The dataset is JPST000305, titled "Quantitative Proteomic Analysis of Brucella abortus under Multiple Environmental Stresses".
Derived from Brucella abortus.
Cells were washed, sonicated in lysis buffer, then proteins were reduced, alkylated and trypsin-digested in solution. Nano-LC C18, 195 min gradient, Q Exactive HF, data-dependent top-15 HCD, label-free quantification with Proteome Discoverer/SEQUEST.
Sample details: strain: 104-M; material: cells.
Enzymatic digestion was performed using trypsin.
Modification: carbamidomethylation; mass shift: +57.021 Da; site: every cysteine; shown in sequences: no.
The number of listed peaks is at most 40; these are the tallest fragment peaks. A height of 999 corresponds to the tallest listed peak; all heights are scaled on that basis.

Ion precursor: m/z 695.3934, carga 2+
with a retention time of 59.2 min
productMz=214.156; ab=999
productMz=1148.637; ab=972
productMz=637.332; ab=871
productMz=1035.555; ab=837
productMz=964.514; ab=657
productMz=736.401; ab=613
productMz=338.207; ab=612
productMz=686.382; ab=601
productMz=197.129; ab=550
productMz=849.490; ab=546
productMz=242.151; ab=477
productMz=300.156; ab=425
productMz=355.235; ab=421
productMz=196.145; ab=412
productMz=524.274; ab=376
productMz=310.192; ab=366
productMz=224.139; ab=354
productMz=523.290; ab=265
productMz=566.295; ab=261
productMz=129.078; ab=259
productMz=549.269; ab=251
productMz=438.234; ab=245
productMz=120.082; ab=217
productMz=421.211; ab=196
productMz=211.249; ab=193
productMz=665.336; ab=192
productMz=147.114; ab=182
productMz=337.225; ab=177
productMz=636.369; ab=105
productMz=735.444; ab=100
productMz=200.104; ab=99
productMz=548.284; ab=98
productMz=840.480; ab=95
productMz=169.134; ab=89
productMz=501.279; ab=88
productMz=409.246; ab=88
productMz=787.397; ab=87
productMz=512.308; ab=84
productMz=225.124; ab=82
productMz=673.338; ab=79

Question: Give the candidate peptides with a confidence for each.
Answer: QLLADLVAQQYK - 0.99

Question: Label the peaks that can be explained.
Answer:
147.114	y1
200.104	internal AQ
214.156	a2
224.139	b2-H2O
225.124	b2-NH3
242.151	b2
300.156	internal LAD
337.225	b3-H2O
338.207	b3-NH3
355.235	b3
409.246	b4-NH3
421.211	y3-NH3
438.234	y3
523.290	b5-H2O
524.274	b5-NH3
548.284	y4-H2O
549.269	y4-NH3
566.295	y4
636.369	b6-H2O
637.332	y5
686.382	precursor-H2O++
735.444	b7-H2O
736.401	y6
849.490	y7
964.514	y8
1035.555	y9
1148.637	y10

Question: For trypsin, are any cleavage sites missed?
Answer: None present.

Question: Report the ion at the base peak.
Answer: m/z 214.156, ion a2, the first 2 residues (QL), charge 1+, minus CO.